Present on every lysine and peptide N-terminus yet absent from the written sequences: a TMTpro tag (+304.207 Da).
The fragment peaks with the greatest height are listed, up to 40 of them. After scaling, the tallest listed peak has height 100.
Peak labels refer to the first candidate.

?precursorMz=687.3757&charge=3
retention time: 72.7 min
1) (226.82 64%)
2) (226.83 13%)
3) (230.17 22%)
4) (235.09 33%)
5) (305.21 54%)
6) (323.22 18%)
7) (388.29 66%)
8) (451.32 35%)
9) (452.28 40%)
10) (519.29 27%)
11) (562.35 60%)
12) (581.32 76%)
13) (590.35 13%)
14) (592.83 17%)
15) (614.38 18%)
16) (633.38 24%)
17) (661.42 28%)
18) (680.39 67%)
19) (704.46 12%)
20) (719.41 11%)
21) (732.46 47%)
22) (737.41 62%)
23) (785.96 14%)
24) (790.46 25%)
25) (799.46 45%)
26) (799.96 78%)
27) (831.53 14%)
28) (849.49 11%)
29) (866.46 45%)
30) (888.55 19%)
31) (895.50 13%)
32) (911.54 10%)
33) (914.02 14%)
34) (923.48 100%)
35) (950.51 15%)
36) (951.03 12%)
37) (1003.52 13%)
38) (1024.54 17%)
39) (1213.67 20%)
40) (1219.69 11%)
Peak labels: [(235.09, "y2 +TD"), (895.50, "y5 +KVE"), (1024.54, "y6 +E"), (452.28, "b1 +F"), (581.32, "b2 +E"), (680.39, "b3 +V"), (737.41, "b4 +G"), (866.46, "b5 +E"), (923.48, "b6 +G"), (799.46, "b9^2 +IEK"), (719.41, "b4-18"), (562.35, "EK internal"), (661.42, "EKV internal"), (732.46, "GIEK internal"), (790.46, "EKVE internal"), (305.21, "cleaved tag"), (799.96, "b9^2 M+1")]
Ranking:
#1 FEVGEGIEKVETD, 0.99
Calculated monoisotopic mass: 2059.0970 Da
Intensity explained: 62%
Bond coverage: 10 of 12
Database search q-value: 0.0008
Measured neutral mass: 2059.105 Da
Termini: one end was not made by the enzyme
Residues whose order the peaks leave open: V10-E11, T12-D13

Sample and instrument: The sample was digested using trypsin. The instrument was Orbitrap Fusion Lumos.